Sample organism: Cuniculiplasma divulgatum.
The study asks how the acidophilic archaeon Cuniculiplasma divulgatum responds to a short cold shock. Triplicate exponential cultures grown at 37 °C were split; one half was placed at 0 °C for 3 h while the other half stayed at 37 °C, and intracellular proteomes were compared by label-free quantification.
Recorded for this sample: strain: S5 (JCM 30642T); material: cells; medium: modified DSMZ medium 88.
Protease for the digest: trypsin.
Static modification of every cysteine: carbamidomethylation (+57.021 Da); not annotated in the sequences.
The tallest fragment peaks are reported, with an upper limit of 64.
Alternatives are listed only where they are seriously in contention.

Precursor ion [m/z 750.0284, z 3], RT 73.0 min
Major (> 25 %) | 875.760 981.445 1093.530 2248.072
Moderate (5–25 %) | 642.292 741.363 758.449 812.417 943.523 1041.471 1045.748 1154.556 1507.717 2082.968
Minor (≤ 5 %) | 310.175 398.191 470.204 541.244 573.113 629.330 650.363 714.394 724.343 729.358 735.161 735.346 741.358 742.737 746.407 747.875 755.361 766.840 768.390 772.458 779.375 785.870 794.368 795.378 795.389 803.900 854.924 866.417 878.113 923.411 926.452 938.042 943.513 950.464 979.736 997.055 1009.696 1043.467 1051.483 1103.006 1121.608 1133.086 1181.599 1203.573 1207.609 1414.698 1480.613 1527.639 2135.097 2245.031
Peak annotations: 310.175 y2+ +YK, 470.204 y3+ +C, 541.244 y4+ +A, 642.292 y5+ +T, 741.358 y6+ +V, 926.452 y8+ +NA, 1041.471 y9+ +D, 1154.556 y10+ +L, 724.343 b6+, 795.378 b7+ +A, 398.191 b7++, 866.417 b8+ +A, 981.445 b9+ +D, 1207.609 b11+ +IL, 1507.717 b14+ +DNA, 803.900 b15++ +V, 1051.483 b19++, 795.389 b15-NH3++, 2248.072 parent+
Likeliest peptide: HIGWTEAADILDNAVTACYK
Estimated confidence: 0.99
PTMs: only the fixed ones | Cleavages seen: 13 of 19 | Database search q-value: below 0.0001 | Neutral mass: 2247.063 Da | Order not shown by the fragments: H1-E6, N13-A14